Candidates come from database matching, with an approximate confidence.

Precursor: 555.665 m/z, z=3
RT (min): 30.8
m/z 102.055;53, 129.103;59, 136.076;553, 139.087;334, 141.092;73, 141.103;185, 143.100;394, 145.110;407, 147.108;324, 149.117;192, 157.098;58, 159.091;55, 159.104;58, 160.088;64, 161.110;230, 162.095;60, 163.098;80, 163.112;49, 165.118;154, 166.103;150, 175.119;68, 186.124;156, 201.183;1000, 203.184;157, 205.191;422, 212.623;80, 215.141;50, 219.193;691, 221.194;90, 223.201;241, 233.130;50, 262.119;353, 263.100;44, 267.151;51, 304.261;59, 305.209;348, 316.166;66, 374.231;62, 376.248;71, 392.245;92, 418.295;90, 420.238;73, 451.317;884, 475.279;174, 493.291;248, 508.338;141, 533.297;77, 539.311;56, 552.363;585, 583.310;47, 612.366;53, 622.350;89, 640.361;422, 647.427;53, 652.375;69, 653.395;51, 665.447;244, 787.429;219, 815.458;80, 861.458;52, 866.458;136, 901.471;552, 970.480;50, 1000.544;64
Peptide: [iTRAQ8plex]-STFFNVLTK[iTRAQ8plex] (confidence 99%)
Modifications: an iTRAQ 8-plex tag on the N-terminus and an iTRAQ 8-plex tag on K9
Calculated mass: 1663.9759 Da
Explained intensity: 30%
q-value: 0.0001
Source protein: Obg-like ATPase 1 (OLA1, A0A3Q1HP37)
Location: 35-43
Observed mass: 1663.973 Da
Order not fixed by the main ion series: none
Ion assignments:
- 392.245: b1
- 451.317: y1
- 475.279: b2-H2O
- 493.291: b2
- 552.363: y2
- 612.366: a3
- 622.350: b3-H2O
- 640.361: b3
- 665.447: y3
- 787.429: b4
- 901.471: b5
- 1000.544: b6

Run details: Species: Acanthochromis polyacanthus. Experimental condition: material: whole brain; time: juvenile, 5 weeks old; extract: protein, tryptic peptides, SCX fractionated; mixed channels: control and elevated CO2 (short-term, long-term, inter-generational) for sensitive and tolerant parental phenotypes. The enzyme used for digestion was trypsin. Acquired on Q Exactive HF.